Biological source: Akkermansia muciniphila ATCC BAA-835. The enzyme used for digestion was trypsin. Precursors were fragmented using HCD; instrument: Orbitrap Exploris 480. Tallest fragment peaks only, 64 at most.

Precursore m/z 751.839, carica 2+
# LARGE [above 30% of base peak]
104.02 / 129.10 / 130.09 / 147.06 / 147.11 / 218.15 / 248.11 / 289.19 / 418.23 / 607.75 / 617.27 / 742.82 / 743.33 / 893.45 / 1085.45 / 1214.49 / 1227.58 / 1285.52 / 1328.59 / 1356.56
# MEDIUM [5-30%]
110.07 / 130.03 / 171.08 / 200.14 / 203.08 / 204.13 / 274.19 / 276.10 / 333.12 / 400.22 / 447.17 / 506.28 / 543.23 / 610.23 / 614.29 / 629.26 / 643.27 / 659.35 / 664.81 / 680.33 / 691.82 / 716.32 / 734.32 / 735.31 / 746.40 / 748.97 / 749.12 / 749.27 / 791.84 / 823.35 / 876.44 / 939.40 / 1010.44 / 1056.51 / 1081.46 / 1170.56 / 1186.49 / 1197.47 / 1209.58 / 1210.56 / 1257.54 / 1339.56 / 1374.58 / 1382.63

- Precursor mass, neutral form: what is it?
  That works out to 1501.663 Da: (m/z − 1.00728) × 2.

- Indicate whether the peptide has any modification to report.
  Yes. Mods: propionamide on C1.

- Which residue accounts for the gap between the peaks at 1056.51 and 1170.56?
  The two peaks differ by 114.05; this matches asparagine (N), residue mass 114.04.

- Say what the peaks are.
  y1-H2O 129.10
y1-NH3 130.09
a1 147.06
y1 147.11
y2-H2O 200.14
y2 218.15
a2 248.11
b2 276.10
y3 289.19
b3 333.12
y4-H2O 400.22
y4 418.23
b4 447.17
b9++ 543.23
b10++ 607.75
b5 610.23
y11++ 614.29
b11++ 643.27
y12++ 664.81
y6 680.33
parent-NH3++ 743.33
b7 823.35
y8 893.45
y9 1056.51
b9 1085.45
y10 1170.56
a10 1186.49
b10-NH3 1197.47
b10 1214.49
y11 1227.58
a11 1257.54
b11 1285.52
b12 1356.56

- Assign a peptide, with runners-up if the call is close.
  {"C(+71.04)TGNYGRFDEAAK": "strong"}

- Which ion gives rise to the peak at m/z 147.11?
  m/z 147.11: y1, the last residue (K), charge 1+.

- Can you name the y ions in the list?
  y1, y2, y3, y4, y6, y8, y9, y10, y11 and y12.

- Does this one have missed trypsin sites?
  Yes, 1; the enzyme did not cut after R7.